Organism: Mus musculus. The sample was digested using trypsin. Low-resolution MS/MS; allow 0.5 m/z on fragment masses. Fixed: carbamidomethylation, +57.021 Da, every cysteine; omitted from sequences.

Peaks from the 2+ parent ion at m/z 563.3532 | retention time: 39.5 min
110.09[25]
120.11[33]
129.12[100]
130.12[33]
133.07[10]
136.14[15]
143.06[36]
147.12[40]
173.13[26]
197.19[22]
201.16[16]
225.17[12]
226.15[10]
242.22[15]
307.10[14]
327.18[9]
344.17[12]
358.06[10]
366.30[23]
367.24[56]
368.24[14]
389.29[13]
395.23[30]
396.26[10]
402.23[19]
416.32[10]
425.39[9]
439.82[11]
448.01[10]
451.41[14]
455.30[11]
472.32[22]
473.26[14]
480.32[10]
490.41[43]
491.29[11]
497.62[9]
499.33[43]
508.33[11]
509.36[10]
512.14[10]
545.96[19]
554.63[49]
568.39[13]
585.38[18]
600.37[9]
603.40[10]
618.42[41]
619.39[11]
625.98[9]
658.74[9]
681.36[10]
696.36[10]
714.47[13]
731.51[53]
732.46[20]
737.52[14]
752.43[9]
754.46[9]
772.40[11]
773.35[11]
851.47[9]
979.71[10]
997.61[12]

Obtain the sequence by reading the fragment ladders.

Precursor m/z = 563.3532, charge = 2+, neutral mass = 1124.692 Da.

The y series goes from the C-terminus, and its starting value is water plus a proton (19.018):
y1 147.12: +128.10 = K/Q
y3 389.29: +242.17 = possibly E + L/I, or K/Q + N
y4 490.41: +101.12 = T
y5 618.42: +128.01 = K/Q
y6 731.51: +113.09 = L/I
From the last y ion to the intact peptide (MH+): 394.19 = a stretch of undetermined residues

b series, N-terminal end first, starting from the mass of a proton (1.007):
b2 225.17: +224.16 = possibly H + S
b4 395.23: +170.06 = possibly A + V, or G + L/I
b5 508.33: +113.10 = L/I
b7 737.52: +229.19 = possibly D + N, or K/Q + T
b8 851.47: +113.95 = N
b9 979.71: +128.24 = K/Q
How far from the last b ion to MH+ minus water? 127.98 = K/Q

Partial sequence: [gap 224.16][gap 170.06]L(K/Q)TN(K/Q)(K/Q). Mass does not tell L from I, so L stands for either.

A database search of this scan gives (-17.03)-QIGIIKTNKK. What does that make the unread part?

- (-17.03)-QI: calculated 224.116, observed 224.16
- GI: calculated 170.106, observed 170.06
Total: 1124.692 Da calculated, 1124.692 Da from the precursor.

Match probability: 99%
Matched peaks:
* 147.12 = y1
* 389.29 = y3
* 490.41 = y4
* 618.42 = y5
* 731.51 = y6
* 366.30 = y6++
* 451.41 = y8++
* 225.17 = b2
* 395.23 = b4
* 508.33 = b5
* 737.52 = b7
* 851.47 = b8
* 979.71 = b9
* 129.12 = y1-H2O
* 472.32 = y4-H2O
* 600.37 = y5-H2O
* 714.47 = y6-NH3
* 197.19 = a2
* 367.24 = a4
* 480.32 = a5
* 554.63 = prec-H2O++
* 396.26 = b4 iso1
* 732.46 = y6 iso1